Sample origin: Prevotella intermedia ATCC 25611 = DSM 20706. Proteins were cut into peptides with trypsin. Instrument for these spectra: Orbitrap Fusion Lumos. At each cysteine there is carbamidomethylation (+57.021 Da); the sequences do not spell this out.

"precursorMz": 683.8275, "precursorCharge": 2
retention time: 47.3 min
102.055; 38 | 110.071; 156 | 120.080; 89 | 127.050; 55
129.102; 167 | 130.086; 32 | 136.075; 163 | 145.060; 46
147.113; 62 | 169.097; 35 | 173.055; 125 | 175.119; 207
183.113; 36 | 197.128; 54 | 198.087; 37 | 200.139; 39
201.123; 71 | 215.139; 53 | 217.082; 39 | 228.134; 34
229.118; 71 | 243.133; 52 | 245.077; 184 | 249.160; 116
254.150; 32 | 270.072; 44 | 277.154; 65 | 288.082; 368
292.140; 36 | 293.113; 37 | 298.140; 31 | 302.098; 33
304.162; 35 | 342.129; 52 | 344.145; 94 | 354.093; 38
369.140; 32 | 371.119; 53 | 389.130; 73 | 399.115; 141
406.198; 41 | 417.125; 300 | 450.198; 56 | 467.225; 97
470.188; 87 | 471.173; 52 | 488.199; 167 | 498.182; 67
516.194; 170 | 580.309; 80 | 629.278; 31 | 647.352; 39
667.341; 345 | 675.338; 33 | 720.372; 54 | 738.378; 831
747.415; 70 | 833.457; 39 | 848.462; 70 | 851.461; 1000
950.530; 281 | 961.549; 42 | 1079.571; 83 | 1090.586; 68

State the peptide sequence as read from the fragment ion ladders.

The neutral mass calculated from the precursor m/z 683.8275 and charge 2+ is 1365.640 Da.

y ions: C-terminus first, starting mass water plus a proton (19.018):
y1 175.119: +156.101 = R
y2 304.162: +129.043 = E
y3 467.225: +163.063 = Y
y4 580.309: +113.084 = L/I
y5 667.341: +87.032 = S
y6 738.378: +71.037 = A
y7 851.461: +113.083 = L/I
y8 950.530: +99.069 = V
y9 1079.571: +129.041 = E
Last y ion to MH+: 287.08 = a stretch that the mass alone does not identify

b series, reading in from the N-terminus, initial value a proton (1.007):
b2 173.055: +172.048 = a mass that would fit D + G
b3 288.082: +115.027 = D
b4 417.125: +129.043 = E
b5 516.194: +99.069 = V
b6 629.278: +113.084 = L/I

Together the steps give <gap 172.048>DEVLASLYER, with each open stretch written as its mass. Mass does not tell L from I, so L stands for either.

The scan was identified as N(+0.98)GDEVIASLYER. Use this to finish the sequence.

The gap of 172.048 is N(+0.98)G, calculated 172.048.
The whole peptide comes to 1365.641 Da, against 1365.640 measured.

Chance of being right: 99%
Assignments: imm E (102.055), imm Y (136.075), a(2)+ (145.060), b(2)+ (173.055), y(1)+ (175.119), int SL-H2O (183.113), int SL (201.123), int DE-CO (217.082), int EV (229.118), int DE (245.077), int LY-CO (249.160), b(3)-H2O+ (270.072), int LY (277.154), b(3)+ (288.082), int YE (293.113), int GDE (302.098), y(2)+ (304.162), int DEV (344.145), a(4)+ (389.130), b(4)-H2O+ (399.115), int LYE (406.198), b(4)+ (417.125), y(3)-NH3+ (450.198), y(3)+ (467.225), a(5)+ (488.199), b(5)-H2O+ (498.182), b(5)+ (516.194), y(4)+ (580.309), b(6)+ (629.278), y(5)+ (667.341), y(6)-H2O+ (720.372), y(6)+ (738.378), y(7)-H2O+ (833.457), y(7)+ (851.461), y(8)+ (950.530), y(9)+ (1079.571)